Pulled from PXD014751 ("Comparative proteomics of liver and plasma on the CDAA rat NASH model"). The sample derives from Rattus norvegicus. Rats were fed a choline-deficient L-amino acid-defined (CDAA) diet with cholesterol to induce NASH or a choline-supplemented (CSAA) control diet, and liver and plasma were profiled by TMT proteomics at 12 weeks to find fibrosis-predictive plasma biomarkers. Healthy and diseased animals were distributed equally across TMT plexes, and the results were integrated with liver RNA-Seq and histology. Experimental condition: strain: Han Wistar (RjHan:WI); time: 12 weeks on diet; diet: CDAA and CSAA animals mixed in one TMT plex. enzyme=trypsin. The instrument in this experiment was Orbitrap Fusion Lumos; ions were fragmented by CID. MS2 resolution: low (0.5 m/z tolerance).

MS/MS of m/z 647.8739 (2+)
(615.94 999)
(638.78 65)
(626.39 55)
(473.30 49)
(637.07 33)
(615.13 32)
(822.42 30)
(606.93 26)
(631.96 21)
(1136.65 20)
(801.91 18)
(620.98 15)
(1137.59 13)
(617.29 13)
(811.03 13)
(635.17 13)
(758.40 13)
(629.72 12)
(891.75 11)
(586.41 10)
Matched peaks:
473.30 y2
586.41 y3
638.78 precursor-H2O++
822.42 b6
Peptide call: [TMT6plex]-SSM[Oxidation]GTLPK[TMT6plex]
Match confidence: moderate
Other contenders: none found
Precursor neutral mass: 1293.733 Da